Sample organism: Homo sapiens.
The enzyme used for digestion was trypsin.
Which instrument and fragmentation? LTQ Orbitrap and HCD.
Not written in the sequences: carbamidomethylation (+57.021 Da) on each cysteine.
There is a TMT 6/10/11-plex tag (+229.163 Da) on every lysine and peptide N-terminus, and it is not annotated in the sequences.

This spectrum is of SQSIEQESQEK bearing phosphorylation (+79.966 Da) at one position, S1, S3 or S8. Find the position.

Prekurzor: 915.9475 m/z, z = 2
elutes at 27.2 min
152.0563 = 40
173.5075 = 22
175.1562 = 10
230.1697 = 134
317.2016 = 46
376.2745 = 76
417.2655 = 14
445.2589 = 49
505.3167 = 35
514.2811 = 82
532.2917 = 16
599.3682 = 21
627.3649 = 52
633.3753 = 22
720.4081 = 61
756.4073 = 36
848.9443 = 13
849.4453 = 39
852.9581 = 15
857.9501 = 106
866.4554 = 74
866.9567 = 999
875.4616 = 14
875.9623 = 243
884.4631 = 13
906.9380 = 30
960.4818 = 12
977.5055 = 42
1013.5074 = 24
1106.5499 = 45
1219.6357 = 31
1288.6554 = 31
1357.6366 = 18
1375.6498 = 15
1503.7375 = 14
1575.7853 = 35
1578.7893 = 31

Putting the modification on S3 matches b1 at 317.2016 and b2 at 445.2589; putting it on S1 does not. It is S3, and not S8, that fits y4 at 720.4081, y6 at 977.5055 and y7 at 1106.5499. The peptide is SQS(ph)IEQESQEK; the site is S3.

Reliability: confident
Identified fragments:
y1 376.2745
y2 505.3167
y3 633.3753
y4 720.4081
y5 849.4453
y6 977.5055
y7 1106.5499
y8 1219.6357
b1 317.2016
b2 445.2589
y6-NH3 960.4818
y9-H3PO4 1288.6554
b3-H3PO4 514.2811
b4-H3PO4 627.3649
b5-H3PO4 756.4073
b6-H3PO4 884.4631
b7-H3PO4 1013.5074
b10-H3PO4 1357.6366
a2 417.2655
precursor-H3PO4^2+ 866.9567
precursor-H2O^2+ 906.9380
whole tag 230.1697